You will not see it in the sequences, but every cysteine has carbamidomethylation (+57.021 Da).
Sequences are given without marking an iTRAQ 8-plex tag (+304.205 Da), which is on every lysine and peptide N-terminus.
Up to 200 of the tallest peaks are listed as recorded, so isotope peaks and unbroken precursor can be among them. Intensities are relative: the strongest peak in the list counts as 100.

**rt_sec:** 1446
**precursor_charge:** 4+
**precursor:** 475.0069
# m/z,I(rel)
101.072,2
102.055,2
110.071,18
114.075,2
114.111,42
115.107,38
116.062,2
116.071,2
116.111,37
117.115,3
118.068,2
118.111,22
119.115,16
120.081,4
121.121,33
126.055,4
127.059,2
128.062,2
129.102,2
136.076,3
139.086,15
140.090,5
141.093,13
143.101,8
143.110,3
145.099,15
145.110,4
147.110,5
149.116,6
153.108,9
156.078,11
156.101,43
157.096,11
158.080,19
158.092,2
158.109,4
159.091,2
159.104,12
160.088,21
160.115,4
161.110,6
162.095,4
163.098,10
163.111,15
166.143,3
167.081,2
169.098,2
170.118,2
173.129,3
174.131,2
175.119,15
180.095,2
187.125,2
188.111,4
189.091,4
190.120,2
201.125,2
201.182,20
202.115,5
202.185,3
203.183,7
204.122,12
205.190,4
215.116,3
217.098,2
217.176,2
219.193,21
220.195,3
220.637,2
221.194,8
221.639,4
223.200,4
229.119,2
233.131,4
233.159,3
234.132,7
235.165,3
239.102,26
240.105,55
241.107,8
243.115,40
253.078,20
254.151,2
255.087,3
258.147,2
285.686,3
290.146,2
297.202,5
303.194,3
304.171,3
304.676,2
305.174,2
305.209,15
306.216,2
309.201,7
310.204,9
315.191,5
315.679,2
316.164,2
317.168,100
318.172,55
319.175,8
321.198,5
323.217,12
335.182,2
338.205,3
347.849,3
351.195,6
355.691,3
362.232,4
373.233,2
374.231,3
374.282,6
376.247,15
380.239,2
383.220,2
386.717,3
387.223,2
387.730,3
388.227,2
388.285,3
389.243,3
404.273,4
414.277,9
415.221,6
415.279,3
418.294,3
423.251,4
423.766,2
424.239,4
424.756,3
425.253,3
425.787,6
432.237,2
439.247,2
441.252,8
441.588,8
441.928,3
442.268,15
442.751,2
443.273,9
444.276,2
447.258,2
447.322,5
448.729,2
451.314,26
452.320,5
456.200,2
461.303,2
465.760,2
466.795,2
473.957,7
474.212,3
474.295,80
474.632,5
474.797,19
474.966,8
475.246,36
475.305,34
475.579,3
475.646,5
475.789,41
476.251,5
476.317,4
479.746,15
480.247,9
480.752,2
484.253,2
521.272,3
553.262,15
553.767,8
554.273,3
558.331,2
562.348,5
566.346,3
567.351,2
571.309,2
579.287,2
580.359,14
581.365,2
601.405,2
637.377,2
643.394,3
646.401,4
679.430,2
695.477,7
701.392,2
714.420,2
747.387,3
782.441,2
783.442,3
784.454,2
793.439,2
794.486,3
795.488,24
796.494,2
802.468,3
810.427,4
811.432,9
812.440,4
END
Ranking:
1. STHAAGEM(ox)LVEK - 90%
Modified residues: oxidation on M8 | Calculated monoisotopic mass: 1896.0236 Da | Cleavages seen: 9 of 11 | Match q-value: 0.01 | From protein: Spectrin alpha chain (C7M84_018870, A0A3R7LUE4) | Neutral mass: 1895.998 Da
Ion assignments: Imm-E at 102.055; Imm-H at 110.071; reporter ion at 114.111; reporter ion at 115.107; reporter ion at 116.111; reporter ion at 117.115; reporter ion at 118.111; reporter ion at 119.115; reporter ion at 121.121; cleaved tag at 305.209; b(3)++ at 315.679; b(4)++ at 351.195; b(5)++ at 386.717; b(6)++ at 415.221; y(1) at 451.314; y(1) iso1 at 452.320; b(7)++ at 479.746; b(7)++ iso1 at 480.247; b(7)++ iso2 at 480.752; b(8)++ at 553.262; b(8)++ iso1 at 553.767; b(8)++ iso2 at 554.273; y(2)-H2O at 562.348; y(2) at 580.359; y(2) iso1 at 581.365; y(3) at 679.430; b(4) at 701.392; b(6)-H2O at 811.432; b(6)-H2O iso1 at 812.440

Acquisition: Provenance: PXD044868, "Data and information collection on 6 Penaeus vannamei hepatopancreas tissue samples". Taxon: Penaeus vannamei. Sample details: material: hepatopancreas; treatment: white spot syndrome virus infection; time: 12 h post infection. For digestion, trypsin was used. Instrument of acquisition: Q Exactive HF.